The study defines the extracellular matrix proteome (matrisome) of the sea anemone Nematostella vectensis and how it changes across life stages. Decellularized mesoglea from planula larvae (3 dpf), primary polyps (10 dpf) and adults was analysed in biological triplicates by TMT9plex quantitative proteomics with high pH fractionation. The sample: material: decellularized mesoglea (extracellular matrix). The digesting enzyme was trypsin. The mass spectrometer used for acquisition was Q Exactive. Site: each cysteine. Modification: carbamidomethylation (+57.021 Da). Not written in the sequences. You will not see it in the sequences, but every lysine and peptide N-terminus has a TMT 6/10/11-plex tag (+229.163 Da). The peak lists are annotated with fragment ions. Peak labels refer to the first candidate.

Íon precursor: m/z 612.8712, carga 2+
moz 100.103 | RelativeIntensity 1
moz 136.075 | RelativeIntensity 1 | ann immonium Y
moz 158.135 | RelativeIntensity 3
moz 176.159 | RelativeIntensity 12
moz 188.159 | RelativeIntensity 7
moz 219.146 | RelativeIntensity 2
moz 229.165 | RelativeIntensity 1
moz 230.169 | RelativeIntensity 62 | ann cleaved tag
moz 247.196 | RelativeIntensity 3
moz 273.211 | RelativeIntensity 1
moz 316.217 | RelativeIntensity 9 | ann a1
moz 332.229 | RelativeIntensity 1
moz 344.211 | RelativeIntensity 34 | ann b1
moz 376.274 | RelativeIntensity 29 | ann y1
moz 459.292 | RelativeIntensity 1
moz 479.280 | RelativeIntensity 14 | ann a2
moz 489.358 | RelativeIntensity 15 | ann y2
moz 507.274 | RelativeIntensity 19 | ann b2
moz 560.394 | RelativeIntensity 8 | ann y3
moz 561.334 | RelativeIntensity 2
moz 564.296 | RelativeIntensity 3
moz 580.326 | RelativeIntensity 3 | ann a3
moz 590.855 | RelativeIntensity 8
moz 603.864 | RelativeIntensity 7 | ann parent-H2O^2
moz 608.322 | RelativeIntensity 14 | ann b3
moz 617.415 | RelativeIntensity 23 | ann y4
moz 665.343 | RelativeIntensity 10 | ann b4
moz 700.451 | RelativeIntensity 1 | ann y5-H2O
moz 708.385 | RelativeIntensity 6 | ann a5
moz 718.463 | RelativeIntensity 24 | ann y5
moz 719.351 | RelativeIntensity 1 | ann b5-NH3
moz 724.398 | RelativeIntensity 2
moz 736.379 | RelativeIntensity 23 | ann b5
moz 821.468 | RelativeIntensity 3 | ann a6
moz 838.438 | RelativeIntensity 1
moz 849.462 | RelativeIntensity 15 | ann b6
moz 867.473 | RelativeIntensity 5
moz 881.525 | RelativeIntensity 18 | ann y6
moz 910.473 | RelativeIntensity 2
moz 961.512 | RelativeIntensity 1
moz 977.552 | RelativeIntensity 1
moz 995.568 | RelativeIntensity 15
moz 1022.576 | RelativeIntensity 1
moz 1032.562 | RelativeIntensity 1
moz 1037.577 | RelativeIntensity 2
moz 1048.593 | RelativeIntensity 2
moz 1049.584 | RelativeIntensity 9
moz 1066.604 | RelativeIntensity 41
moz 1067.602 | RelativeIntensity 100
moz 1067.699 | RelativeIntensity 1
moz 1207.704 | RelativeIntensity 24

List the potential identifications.
NYTGALK (confidence 99%)